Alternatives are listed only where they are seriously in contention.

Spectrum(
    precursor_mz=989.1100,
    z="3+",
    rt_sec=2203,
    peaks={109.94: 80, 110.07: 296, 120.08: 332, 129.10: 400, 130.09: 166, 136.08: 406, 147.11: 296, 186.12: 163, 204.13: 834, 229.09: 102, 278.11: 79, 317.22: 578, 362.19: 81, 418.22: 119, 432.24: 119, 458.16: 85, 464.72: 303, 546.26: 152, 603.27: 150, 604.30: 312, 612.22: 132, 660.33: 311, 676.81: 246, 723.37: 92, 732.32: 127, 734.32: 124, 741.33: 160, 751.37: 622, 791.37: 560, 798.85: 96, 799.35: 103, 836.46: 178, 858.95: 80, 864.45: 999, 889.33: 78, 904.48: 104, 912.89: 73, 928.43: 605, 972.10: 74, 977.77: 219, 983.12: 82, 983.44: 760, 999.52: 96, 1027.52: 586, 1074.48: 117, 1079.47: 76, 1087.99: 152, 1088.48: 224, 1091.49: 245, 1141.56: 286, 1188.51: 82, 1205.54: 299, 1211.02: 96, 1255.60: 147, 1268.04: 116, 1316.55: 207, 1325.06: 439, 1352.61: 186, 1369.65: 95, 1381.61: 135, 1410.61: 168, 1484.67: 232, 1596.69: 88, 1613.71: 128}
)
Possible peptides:
1. RFNWFLYNNNDEFNYHMNNDLGK: 99%
Modified residues: none; Calculated monoisotopic mass: 2964.3038 Da; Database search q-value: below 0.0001; Source protein: 4Fe-4S ferredoxin iron-sulfur binding domain-containing protein (Celly_1857, F0RCI3); Observed mass: 2964.308 Da; Order not shown by the fragments: R1-N3
Fragment ions:
imm(H): 110.07
imm(F): 120.08
y1-H2O: 129.10
y1-NH3: 130.09
imm(Y): 136.08
y1: 147.11
y2-H2O: 186.12
y2: 204.13
internal-NN: 229.09
internal-YN: 278.11
y3: 317.22
b3: 418.22
y4: 432.24
internal-NNND: 458.16
y8++: 464.72
y10++: 603.27
b4: 604.30
y6: 660.33
y11++: 676.81
a5: 723.37
y12-H2O++: 732.32
y12++: 741.33
b5: 751.37
y7: 791.37
y13++: 798.85
y13++ M+1: 799.35
a6: 836.46
b6: 864.45
y15++: 912.89
y8: 928.43
precursor-NH3+++: 983.44
a7: 999.52
b7: 1027.52
y9-NH3: 1074.48
b16-NH3++: 1079.47
b16++: 1087.99
y9: 1091.49
b8: 1141.56
y10-NH3: 1188.51
y10: 1205.54
b9: 1255.60
b20-NH3++: 1316.55
b20++: 1325.06
y11: 1352.61
b10: 1369.65
b21++: 1381.61
b11: 1484.67
y13: 1596.69
b12: 1613.71

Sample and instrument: The study covers Cellulophaga lytica and Pseudosulfitobacter pseudonitzschiae. The sample: material: cells from agar colonies; medium: RMAR agar (1.2% agar). Protein digestion was performed with trypsin. Which instrument and fragmentation? Orbitrap Exploris 480 and HCD.